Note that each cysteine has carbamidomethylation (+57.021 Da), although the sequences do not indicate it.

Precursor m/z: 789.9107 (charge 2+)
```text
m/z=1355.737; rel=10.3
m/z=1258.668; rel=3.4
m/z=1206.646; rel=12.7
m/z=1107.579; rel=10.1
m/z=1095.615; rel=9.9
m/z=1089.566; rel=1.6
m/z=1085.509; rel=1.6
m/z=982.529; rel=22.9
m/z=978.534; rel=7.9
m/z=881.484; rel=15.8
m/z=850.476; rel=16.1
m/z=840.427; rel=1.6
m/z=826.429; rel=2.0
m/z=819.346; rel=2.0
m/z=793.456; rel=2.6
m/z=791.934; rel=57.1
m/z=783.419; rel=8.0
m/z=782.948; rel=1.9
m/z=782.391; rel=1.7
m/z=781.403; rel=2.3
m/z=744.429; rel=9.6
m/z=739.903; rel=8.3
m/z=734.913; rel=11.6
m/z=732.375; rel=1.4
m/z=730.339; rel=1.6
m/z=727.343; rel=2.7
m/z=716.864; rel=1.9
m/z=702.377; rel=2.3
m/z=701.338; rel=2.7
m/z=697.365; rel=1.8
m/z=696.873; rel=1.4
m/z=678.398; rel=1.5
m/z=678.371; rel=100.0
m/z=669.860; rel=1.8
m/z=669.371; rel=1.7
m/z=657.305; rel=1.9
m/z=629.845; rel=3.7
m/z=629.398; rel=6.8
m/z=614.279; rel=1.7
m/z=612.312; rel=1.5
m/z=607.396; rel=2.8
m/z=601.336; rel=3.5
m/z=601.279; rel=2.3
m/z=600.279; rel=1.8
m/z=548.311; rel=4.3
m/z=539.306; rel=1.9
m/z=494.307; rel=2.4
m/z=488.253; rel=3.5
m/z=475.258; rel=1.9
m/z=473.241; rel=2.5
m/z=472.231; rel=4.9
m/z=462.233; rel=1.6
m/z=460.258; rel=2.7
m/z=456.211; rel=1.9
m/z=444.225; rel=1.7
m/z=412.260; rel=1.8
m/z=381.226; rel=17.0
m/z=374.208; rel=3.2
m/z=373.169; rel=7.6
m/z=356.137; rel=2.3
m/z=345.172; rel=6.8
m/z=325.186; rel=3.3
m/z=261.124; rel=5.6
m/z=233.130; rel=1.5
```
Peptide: WWVEQGGELLPHK
Probability correct: 0.99
Close rivals: -
Modified residues: none
Elemental formula: C75H107N19O19
Calculated mass: 1577.7991 Da
Mass error: +4.9 ppm
Bond coverage: 10 of 12
Order taken from the database: G7-E8, P11-H12
Assignments:
```text
m/z=1355.737; rel=10.3; ann=n/a
m/z=1258.668; rel=3.4; ann=n/a
m/z=1206.646; rel=12.7; ann=y11
m/z=1107.579; rel=10.1; ann=y10
m/z=1095.615; rel=9.9; ann=n/a
m/z=1089.566; rel=1.6; ann=y10-H2O
m/z=1085.509; rel=1.6; ann=b9
m/z=982.529; rel=22.9; ann=n/a
m/z=978.534; rel=7.9; ann=y9
m/z=881.484; rel=15.8; ann=n/a
m/z=850.476; rel=16.1; ann=y8
m/z=840.427; rel=1.6; ann=n/a
m/z=826.429; rel=2.0; ann=n/a
m/z=819.346; rel=2.0; ann=n/a
m/z=793.456; rel=2.6; ann=y7
m/z=791.934; rel=57.1; ann=n/a
m/z=783.419; rel=8.0; ann=n/a
m/z=782.948; rel=1.9; ann=n/a
m/z=782.391; rel=1.7; ann=n/a
m/z=781.403; rel=2.3; ann=precursor-NH3++
m/z=744.429; rel=9.6; ann=n/a
m/z=739.903; rel=8.3; ann=n/a
m/z=734.913; rel=11.6; ann=n/a
m/z=732.375; rel=1.4; ann=n/a
m/z=730.339; rel=1.6; ann=n/a
m/z=727.343; rel=2.7; ann=n/a
m/z=716.864; rel=1.9; ann=b12++
m/z=702.377; rel=2.3; ann=n/a
m/z=701.338; rel=2.7; ann=n/a
m/z=697.365; rel=1.8; ann=n/a
m/z=696.873; rel=1.4; ann=y12++
m/z=678.398; rel=1.5; ann=n/a
m/z=678.371; rel=100.0; ann=n/a
m/z=669.860; rel=1.8; ann=n/a
m/z=669.371; rel=1.7; ann=n/a
m/z=657.305; rel=1.9; ann=n/a
m/z=629.845; rel=3.7; ann=n/a
m/z=629.398; rel=6.8; ann=n/a
m/z=614.279; rel=1.7; ann=n/a
m/z=612.312; rel=1.5; ann=n/a
m/z=607.396; rel=2.8; ann=y5
m/z=601.336; rel=3.5; ann=n/a
m/z=601.279; rel=2.3; ann=b4
m/z=600.279; rel=1.8; ann=n/a
m/z=548.311; rel=4.3; ann=n/a
m/z=539.306; rel=1.9; ann=n/a
m/z=494.307; rel=2.4; ann=y4
m/z=488.253; rel=3.5; ann=n/a
m/z=475.258; rel=1.9; ann=n/a
m/z=473.241; rel=2.5; ann=n/a
m/z=472.231; rel=4.9; ann=b3
m/z=462.233; rel=1.6; ann=n/a
m/z=460.258; rel=2.7; ann=n/a
m/z=456.211; rel=1.9; ann=n/a
m/z=444.225; rel=1.7; ann=n/a
m/z=412.260; rel=1.8; ann=n/a
m/z=381.226; rel=17.0; ann=y3
m/z=374.208; rel=3.2; ann=n/a
m/z=373.169; rel=7.6; ann=b2
m/z=356.137; rel=2.3; ann=n/a
m/z=345.172; rel=6.8; ann=a2
m/z=325.186; rel=3.3; ann=n/a
m/z=261.124; rel=5.6; ann=n/a
m/z=233.130; rel=1.5; ann=n/a
```

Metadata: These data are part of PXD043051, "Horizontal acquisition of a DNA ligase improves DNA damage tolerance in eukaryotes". Sample from Adineta vaga. Experimental condition: material: whole animal soluble protein extract. Protease used: trypsin. Instrument for these spectra: timsTOF Pro.